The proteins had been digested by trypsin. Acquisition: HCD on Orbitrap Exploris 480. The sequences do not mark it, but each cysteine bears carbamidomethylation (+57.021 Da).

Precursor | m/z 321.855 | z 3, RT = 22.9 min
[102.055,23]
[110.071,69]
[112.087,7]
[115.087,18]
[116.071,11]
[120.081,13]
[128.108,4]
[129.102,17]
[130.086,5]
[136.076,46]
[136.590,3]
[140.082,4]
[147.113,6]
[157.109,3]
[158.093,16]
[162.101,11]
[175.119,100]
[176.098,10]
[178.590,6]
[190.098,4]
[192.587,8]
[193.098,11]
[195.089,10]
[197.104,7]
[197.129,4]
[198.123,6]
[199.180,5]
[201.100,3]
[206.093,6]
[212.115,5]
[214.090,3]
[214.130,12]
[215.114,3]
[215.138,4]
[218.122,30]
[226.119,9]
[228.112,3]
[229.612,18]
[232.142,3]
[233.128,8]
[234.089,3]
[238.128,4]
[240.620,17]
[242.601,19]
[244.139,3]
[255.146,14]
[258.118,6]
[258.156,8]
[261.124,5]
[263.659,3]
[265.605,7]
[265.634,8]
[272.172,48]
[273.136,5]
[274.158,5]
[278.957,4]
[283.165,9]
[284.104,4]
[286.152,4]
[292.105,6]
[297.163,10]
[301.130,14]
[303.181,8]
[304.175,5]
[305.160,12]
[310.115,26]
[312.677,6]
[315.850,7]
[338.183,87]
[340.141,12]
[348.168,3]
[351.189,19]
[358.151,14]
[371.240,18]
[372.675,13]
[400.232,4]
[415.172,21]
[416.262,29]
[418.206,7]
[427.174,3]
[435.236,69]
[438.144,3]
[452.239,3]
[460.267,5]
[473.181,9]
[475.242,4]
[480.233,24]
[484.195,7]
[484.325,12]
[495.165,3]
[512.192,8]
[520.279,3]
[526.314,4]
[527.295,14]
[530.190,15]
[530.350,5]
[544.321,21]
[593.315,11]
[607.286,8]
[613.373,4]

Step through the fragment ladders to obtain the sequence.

Precursor m/z = 321.855, charge = 3+, neutral mass = 962.543 Da.

y ladder (C-terminus first), start = water + proton (19.018):
y1 175.119: +156.101 = R
y2 272.172: +97.053 = P
y3 371.240: +99.068 = V
y4 484.325: +113.085 = L/I
y5 613.373: +129.048 = E
MH+ - last y ion: 350.18 = unidentified residues

b series, reading in from the N-terminus, initial value a proton (1.007):
b2 214.130: +213.123 = tentatively G + R, or N + V, order unknown
b3 351.189: +137.059 = H
b4 480.233: +129.044 = E
b5 593.315: +113.082 = L/I
Going from the last b ion to the whole peptide (MH+ minus water): 352.22 = unidentified residues

Together the steps give <gap 213.123>HELVPR, with each open stretch written as its mass. L stands for leucine or isoleucine, which have the same mass.

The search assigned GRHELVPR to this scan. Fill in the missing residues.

GR accounts for the 213.123 gap (calc. 213.123).
Whole peptide: calculated 962.541 Da, measured 962.543.

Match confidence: very strong, 99%
Ions assigned: y1+ 175.119, y2+ 272.172, y2++ 136.590, y3+ 371.240, y4+ 484.325, y5+ 613.373, b2+ 214.130, b3+ 351.189, b3++ 176.098, b4+ 480.233, b4++ 240.620, b5+ 593.315, b5++ 297.163, y1-H2O+ 157.109, y1-NH3+ 158.093, y2-NH3+ 255.146, b2-NH3+ 197.104, b6-NH3++ 338.183, a4+ 452.239, precursor-H2O+++ 315.850, immonium E 102.055, immonium H 110.071, immonium R-NH3 112.087
Likely co-fragmented peptide: GYHGDPYR (3+), giving b3+ 358.151, b4+ 415.172, y3+ 435.236, y5+ 607.286